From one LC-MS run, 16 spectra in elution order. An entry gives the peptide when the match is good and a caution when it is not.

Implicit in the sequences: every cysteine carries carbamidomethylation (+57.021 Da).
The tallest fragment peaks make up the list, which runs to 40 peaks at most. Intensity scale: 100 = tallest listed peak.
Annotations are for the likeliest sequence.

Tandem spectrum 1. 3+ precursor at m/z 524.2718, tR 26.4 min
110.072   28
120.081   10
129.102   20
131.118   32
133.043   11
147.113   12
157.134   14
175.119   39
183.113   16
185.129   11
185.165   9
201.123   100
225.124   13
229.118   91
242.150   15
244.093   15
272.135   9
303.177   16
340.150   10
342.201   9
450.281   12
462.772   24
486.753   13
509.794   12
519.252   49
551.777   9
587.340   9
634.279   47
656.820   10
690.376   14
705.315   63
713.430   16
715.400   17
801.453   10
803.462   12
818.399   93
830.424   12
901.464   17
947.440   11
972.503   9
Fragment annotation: 147.11 is y1; 450.28 is y3; 587.34 is y4; 715.40 is y5; 830.42 is y6; 901.46 is y7; 972.50 is y8; 486.75 is y8++; 242.15 is b2; 129.10 is y1-H2O; 656.82 is y11-NH3++; 225.12 is b2-NH3; 110.07 is imm H; 120.08 is imm F
ID: LQEVEAADQHFRK
Probability correct: 0.99
Other candidates: none close
Elemental formula: C68H107N21O22 | Share of listed intensity explained: 21% | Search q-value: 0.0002 | Protein: Sorting nexin-1 (SNX1, A0A671VPE9) | Neutral mass: 1569.794 Da | Stretches of unproven order: L1-Q2, E3-E5, F11-R12

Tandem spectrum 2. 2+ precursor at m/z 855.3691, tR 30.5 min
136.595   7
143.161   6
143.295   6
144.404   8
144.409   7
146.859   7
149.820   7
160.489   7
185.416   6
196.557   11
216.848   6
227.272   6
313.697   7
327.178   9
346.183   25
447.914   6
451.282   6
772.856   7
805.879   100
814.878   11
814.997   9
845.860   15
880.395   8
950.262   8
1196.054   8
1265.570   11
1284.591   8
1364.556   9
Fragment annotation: 346.18 is y3; 1364.56 is b11
ID: AESDFWQYEHAGNR
Probability correct: 0.60
Other candidates: something unlisted (prob. 0.40)
Neutral mass: 1708.724 Da

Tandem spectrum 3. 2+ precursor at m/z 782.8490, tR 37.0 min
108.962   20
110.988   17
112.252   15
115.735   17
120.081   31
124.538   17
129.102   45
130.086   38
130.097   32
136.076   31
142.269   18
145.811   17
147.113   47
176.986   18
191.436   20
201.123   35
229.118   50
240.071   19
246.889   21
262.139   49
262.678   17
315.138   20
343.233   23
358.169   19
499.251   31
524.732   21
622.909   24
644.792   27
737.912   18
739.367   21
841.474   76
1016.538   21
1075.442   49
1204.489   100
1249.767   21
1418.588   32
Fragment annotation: 147.11 is y1; 262.14 is y2; 644.79 is y11++; 1075.44 is b9; 1204.49 is b10; 1418.59 is b12; 129.10 is y1-H2O; 130.09 is y1-NH3; 120.08 is imm F; 136.08 is imm Y
ID: FEGRDYSYGEVDK
Probability correct: 0.90
Other candidates: none close
Elemental formula: C69H97N17O25 | Share of listed intensity explained: 42% | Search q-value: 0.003 | Protein: long-chain-fatty-acid--CoA ligase (zgc:101540, A0A671VUI8) | Neutral mass: 1563.683 Da | Stretches of unproven order: F1-E2, G3-G9

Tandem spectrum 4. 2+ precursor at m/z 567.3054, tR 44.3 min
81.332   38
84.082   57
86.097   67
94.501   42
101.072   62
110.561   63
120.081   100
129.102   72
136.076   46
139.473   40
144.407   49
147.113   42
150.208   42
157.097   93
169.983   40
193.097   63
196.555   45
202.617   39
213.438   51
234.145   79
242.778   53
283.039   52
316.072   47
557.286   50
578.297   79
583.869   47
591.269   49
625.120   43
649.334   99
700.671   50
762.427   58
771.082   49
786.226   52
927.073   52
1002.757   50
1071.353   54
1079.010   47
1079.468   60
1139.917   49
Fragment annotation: 147.11 is y1; 234.15 is y2; 578.30 is y5; 649.33 is y6; 157.10 is b2; 129.10 is a2; 84.08 is imm K-NH3; 86.10 is imm L/I; 101.07 is imm Q
ID: VGSQIACALSK
Probability correct: 0.99
Other candidates: none close
Elemental formula: C47H84N14O16S | Share of listed intensity explained: 30% | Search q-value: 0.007 | Protein: Zgc:136858 (zgc:136858, A0A671VCB2) | Neutral mass: 1132.596 Da | Stretches of unproven order: V1-G2, S3-I5, C7-L9

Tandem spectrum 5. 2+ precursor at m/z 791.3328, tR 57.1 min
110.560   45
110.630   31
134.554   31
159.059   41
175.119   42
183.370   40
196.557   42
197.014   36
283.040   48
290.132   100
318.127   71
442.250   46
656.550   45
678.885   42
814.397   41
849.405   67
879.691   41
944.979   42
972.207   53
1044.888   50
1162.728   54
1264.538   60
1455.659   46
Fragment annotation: 175.12 is y1; 849.41 is y6; 1264.54 is y10; 318.13 is b2; 290.13 is a2
ID: MWNDADCHLTYR
Probability correct: 0.90
Other candidates: none close
Elemental formula: C67H96N20O21S2 | Share of listed intensity explained: 31% | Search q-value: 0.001 | Protein: Asialoglycoprotein receptor-like 1 (LOC115581781, A0A671X8R6) | Neutral mass: 1580.651 Da | Stretches of unproven order: M1-W2, N3-D6, C7-Y11

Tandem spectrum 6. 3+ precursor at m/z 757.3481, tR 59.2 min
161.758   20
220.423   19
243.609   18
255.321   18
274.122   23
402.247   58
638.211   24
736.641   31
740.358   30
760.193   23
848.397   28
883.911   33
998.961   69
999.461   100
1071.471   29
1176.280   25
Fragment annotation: 402.25 is y3; 740.36 is y11++; 848.40 is y13++; 883.91 is y14++; 998.96 is y16++; 274.12 is b2; 999.46 is y16++ isotope
ID: ICTEATDCIRQQYNDNIR
Probability correct: 0.90
Other candidates: none close
Elemental formula: C91H148N30O34S2 | Share of listed intensity explained: 62% | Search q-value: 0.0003 | Protein: Urocanate hydratase (UROC1, A0A671W113) | Neutral mass: 2269.022 Da | Stretches of unproven order: I1-C2, T3-E4, T6-D7, C8-D15, N16-R18

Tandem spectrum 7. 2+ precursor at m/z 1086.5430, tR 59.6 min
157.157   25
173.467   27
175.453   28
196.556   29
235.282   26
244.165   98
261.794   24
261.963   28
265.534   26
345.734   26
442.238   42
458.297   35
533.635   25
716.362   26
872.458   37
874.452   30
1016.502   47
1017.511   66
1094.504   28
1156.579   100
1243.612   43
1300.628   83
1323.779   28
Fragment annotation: 244.17 is y2; 716.36 is y6; 874.45 is y8; 1156.58 is y11; 1243.61 is y12; 1300.63 is y13; 872.46 is b7; 1016.50 is b9
ID: KIVCEELGSPANSAVNCVPK
Probability correct: 0.90
Other candidates: none close
Elemental formula: C91H154N26O31S2 | Share of listed intensity explained: 50% | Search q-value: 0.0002 | Neutral mass: 2171.071 Da | Stretches of unproven order: K1-L7, P10-N12, S13-A14, V15-V18, P19-K20

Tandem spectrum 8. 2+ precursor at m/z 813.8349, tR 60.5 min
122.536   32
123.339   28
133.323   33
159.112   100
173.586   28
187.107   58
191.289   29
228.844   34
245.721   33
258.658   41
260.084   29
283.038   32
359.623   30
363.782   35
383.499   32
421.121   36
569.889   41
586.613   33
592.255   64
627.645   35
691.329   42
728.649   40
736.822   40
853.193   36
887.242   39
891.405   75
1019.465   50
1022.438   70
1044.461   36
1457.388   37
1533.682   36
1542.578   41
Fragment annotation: 592.26 is y6; 691.33 is y7; 891.41 is y9; 1022.44 is y10; 187.11 is b2; 159.11 is a2; 421.12 is internal-CEM
ID: SVECEMAEVSDDAGK
Probability correct: 0.90
Other candidates: none close
Elemental formula: C63H103N17O29S2 | Share of listed intensity explained: 34% | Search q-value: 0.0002 | Protein: exo-alpha-sialidase (NEU3, A0A671TZ97) | Neutral mass: 1625.655 Da | Stretches of unproven order: S1-V2, E3-E5, A7-E8, S10-K15

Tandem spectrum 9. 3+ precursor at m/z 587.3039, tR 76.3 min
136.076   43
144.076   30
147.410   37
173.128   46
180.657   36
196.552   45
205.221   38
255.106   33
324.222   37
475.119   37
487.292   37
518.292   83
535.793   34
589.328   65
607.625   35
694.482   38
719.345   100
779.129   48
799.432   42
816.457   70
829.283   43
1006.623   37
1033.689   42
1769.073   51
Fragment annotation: 518.29 is y4; 589.33 is y5; 799.43 is b7
ID: ELGLEKEDKEAIEEK
Probability correct: 0.60
Other candidates: something unlisted (prob. 0.40)
Neutral mass: 1758.890 Da

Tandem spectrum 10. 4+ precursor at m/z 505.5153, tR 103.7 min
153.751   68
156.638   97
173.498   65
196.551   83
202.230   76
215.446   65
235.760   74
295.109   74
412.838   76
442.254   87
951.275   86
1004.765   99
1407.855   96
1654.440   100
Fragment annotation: 442.25 is y7++; 295.11 is b2
ID: MYVFRNLDPEVIFTFK
Probability correct: 0.60
Other candidates: something unlisted (prob. 0.40)
Neutral mass: 2018.032 Da

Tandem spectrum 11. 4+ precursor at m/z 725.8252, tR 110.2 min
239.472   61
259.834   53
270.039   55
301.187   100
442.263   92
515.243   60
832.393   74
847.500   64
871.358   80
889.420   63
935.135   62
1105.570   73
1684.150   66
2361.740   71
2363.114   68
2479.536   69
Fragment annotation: 301.19 is y3; 832.39 is y8; 871.36 is b7
ID: YSDRFSDCCFGLLGNLYACDGKPGK
Probability correct: 0.60
Other candidates: something unlisted (prob. 0.40)
Neutral mass: 2899.272 Da

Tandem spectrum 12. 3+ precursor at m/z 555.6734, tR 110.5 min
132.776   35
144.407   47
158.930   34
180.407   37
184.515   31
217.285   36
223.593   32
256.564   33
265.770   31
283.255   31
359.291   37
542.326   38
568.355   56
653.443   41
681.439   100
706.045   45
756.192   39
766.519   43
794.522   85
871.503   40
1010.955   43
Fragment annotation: 542.33 is y5; 568.36 is b5; 681.44 is b6; 794.52 is b7; 653.44 is a6
ID: LRLQGLLLTDAPNKL
Probability correct: 0.90
Other candidates: none close
Elemental formula: C75H133N21O21 | Share of listed intensity explained: 35% | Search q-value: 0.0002 | Protein: 2-oxo-4-hydroxy-4-carboxy-5-ureidoimidazoline decarboxylase (urad, A0A671TX04) | Neutral mass: 1663.998 Da | Stretches of unproven order: L1-G5, L8-D10, A11-L15

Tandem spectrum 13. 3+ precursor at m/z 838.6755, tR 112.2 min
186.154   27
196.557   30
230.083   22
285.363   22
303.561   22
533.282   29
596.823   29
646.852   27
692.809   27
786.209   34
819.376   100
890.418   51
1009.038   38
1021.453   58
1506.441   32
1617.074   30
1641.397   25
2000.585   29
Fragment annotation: 533.28 is y4; 819.38 is y7; 890.42 is y8; 1021.45 is y9
ID: SQWGTVCDDEWEMANGDVVCR
Probability correct: 0.60
Other candidates: something unlisted (prob. 0.40)
Neutral mass: 2513.005 Da

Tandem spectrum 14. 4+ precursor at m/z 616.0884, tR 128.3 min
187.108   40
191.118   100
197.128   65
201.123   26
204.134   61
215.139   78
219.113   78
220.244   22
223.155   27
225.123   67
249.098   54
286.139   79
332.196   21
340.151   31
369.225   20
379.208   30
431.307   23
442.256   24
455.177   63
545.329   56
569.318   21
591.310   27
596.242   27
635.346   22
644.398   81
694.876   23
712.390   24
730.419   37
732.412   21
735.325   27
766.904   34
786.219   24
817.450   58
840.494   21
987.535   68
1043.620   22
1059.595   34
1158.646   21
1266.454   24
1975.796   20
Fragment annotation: 204.13 is y2; 730.42 is y7; 817.45 is y8; 1043.62 is y10; 1158.65 is y11; 712.39 is y13++; 219.11 is b2; 332.20 is b3; 187.11 is y2-NH3; 635.35 is y12-NH3++; 191.12 is a2; 379.21 is internal-LQH
ID: AFLQHILSQHQDLLSAIRADGK
Probability correct: 0.90
Other candidates: none close
Elemental formula: C109H177N33O32 | Share of listed intensity explained: 32% | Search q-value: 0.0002 | Protein: ATP synthase subunit alpha (ATP5F1A, A0A671TPX6) | Neutral mass: 2460.324 Da | Stretches of unproven order: A1-F2, Q4-Q9, H10-Q11, A16-D20, G21-K22

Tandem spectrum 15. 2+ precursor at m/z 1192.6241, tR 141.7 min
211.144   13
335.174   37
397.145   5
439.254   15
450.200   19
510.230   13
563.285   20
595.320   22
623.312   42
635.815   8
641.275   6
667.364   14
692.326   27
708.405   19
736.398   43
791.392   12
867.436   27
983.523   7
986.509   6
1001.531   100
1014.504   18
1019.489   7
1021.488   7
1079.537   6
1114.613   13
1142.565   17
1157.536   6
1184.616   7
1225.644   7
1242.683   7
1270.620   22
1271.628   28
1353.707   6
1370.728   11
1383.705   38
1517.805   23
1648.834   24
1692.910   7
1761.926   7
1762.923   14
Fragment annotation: 335.17 is y3; 450.20 is y4; 563.29 is y5; 692.33 is y6; 791.39 is y7; 1001.53 is y9; 1114.61 is y10; 1242.68 is y11; 1370.73 is y12; 1517.81 is y13; 1648.83 is y14; 1761.93 is y15; 1079.54 is y19++; 623.31 is b6; 736.40 is b7; 867.44 is b8; 1014.50 is b9; 1142.57 is b10; 1270.62 is b11; 635.82 is b11++; 1383.71 is b12; 1692.91 is b15; 983.52 is y9-H2O; 1225.64 is y11-NH3; 1353.71 is y12-NH3; 595.32 is a6; 708.41 is a7; 986.51 is a9; 211.14 is internal-IP; 397.15 is internal-SDGH; 439.25 is internal-PLVE; 667.36 is internal-PLVEID; 1271.63 is b11 isotope; 1762.92 is y15 isotope
ID: LLSDGHLMFQQIPLVEIDGMK
Probability correct: 0.99
Other candidates: none close
Elemental formula: C107H174N26O31S2 | Share of listed intensity explained: 94% | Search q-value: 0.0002 | Protein: Glutathione S-transferase (LOC115596412, A0A671YM61) | Neutral mass: 2383.234 Da | Stretches of unproven order: S3-H6, P13-L14, G19-K21

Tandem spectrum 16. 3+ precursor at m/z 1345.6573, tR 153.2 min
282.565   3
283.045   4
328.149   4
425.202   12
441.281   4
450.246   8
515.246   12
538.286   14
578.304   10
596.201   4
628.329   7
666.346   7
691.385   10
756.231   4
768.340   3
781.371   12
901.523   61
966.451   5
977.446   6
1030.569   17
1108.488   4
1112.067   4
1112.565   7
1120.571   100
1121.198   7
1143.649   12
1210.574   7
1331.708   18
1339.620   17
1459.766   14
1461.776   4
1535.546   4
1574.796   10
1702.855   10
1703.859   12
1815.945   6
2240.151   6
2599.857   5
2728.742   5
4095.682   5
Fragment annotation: 450.25 is y3; 578.30 is y4; 691.39 is y5; 901.52 is y7; 1030.57 is y8; 1143.65 is y9; 1331.71 is y11; 1459.77 is y12; 1574.80 is y13; 1702.86 is y14; 1815.95 is y15; 2240.15 is y19; 1120.57 is y19++; 515.25 is b5; 628.33 is b6; 977.45 is b9; 1108.49 is b10; 1112.07 is y19-NH3++; 328.15 is internal-PTE; 425.20 is internal-PPTE; 538.29 is internal-PPTEI; 666.35 is internal-PPTEIQ; 1112.57 is y19-NH3++ isotope; 1703.86 is y14 isotope
ID: DLTNAISDFMDCSIVIPPTEIQDQGMLEPIIQFQR
Probability correct: 0.90
Other candidates: none close
Elemental formula: C176H280N44O58S3 | Share of listed intensity explained: 80% | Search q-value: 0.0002 | Protein: Anion exchange protein (SLC4A1, A0A671YMR7) | Neutral mass: 4033.950 Da | Stretches of unproven order: D1-A5, S7-F9, D11-I16, P17-E20, G25-M26, P29-I30, F33-R35

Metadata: The sample was obtained from Sparus aurata. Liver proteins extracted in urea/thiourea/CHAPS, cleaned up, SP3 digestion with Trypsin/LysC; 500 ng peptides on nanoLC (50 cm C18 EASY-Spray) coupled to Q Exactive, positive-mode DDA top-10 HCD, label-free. Protease used: trypsin. Acquired on Q Exactive.